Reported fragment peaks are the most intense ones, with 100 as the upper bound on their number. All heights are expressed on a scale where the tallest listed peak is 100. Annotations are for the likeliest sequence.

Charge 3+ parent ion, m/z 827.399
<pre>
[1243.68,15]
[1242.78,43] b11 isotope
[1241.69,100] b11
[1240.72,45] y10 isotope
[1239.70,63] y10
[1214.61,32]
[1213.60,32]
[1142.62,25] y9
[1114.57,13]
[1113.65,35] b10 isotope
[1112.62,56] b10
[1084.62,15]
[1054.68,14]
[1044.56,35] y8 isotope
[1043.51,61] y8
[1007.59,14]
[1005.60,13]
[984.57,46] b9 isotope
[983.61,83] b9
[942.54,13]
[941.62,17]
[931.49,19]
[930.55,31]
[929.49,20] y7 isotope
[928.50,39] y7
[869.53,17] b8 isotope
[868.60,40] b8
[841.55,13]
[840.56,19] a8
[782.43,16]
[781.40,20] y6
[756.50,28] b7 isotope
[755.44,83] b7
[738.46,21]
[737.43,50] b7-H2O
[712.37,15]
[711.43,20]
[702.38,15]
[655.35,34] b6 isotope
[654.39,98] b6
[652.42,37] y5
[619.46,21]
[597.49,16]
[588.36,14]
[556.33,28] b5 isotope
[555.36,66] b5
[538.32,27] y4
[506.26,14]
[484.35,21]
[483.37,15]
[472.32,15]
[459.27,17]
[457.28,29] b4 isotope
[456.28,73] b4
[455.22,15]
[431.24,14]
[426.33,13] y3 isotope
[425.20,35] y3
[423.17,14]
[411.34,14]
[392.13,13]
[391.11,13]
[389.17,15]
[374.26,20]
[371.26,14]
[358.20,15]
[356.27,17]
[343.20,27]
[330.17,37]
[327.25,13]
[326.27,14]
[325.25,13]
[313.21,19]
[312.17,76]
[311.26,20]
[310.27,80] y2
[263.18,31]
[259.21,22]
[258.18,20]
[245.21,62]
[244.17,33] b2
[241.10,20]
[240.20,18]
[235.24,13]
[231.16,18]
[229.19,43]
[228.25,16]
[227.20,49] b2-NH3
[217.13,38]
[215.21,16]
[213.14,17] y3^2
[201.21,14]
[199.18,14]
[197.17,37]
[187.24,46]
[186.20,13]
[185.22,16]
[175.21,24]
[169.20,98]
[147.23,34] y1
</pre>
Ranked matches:
- SRPDVVTIDEEPVDFENLDYK | 99%
Modified residues: none | Monoisotopic mass: 2479.1755 Da

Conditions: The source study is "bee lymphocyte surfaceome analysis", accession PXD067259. The sample analysed here came from Apis mellifera. The study maps the cell surface proteome (surfaceome) of honey bee hemocytes to catalogue proteins that mediate immune cell interactions. Hemocytes were shaved with trypsin to release surface peptides, which were analysed by shotgun proteomics alongside transcriptomics. Sample details: material: hemocytes; extract: cell-surface tryptic shaving peptides. The digestion used trypsin. The instrument was Orbitrap Exploris 240, and the fragmentation method was HCD. Low-resolution MS/MS; allow 0.5 m/z on fragment masses.